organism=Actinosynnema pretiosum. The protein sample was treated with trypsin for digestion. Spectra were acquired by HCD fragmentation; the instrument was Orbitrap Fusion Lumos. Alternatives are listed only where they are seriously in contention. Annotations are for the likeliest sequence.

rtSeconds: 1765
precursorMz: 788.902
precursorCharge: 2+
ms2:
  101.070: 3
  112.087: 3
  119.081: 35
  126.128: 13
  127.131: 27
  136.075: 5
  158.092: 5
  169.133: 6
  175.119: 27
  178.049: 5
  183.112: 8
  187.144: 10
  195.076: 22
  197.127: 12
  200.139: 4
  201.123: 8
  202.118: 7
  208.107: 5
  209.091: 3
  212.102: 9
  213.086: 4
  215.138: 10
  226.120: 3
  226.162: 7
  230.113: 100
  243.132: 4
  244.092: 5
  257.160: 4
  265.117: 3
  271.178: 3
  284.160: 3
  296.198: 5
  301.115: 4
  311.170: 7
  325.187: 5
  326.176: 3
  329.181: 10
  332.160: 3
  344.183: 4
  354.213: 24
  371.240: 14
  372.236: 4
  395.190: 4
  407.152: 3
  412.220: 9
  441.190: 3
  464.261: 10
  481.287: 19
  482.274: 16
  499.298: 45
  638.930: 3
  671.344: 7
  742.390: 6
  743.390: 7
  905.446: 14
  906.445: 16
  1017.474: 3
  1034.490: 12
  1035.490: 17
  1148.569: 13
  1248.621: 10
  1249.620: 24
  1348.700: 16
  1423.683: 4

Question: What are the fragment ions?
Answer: 101.070 imm(Q) | 112.087 imm(R-NH3) | 136.075 imm(Y) | 158.092 y1-NH3 | 169.133 PV-CO internal | 175.119 y1 | 183.112 VT-H2O internal | 187.144 TI-CO internal | 197.127 PV internal | 201.123 VT internal | 202.118 a2 | 212.102 b2-H2O | 213.086 b2-NH3 | 215.138 TI internal | 226.120 QP internal | 230.113 b2 | 243.132 IE internal | 244.092 DQ internal | 257.160 y2-NH3 | 301.115 GDQ internal | 311.170 b3-H2O | 325.187 QPV internal | 329.181 b3 | 344.183 TIE internal | 354.213 y3-NH3 | 371.240 y3 | 407.152 YAGD internal | 412.220 b4-H2O | 481.287 y4-H2O | 482.274 y4-NH3 | 499.298 y4 | 671.344 y6 | 742.390 y7 | 905.446 y8 | 906.445 y8 M+1 | 1034.490 y9 | 1248.621 y11

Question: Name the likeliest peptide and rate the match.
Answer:
1. TQVTIEYAGDQPVR, probability 0.99

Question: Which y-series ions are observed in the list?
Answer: y1, y3, y4, y6, y7, y8, y9 and y11.

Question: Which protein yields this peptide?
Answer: S-adenosylmethionine synthase (metK, A0AA45L8Z2), residues 181 to 194.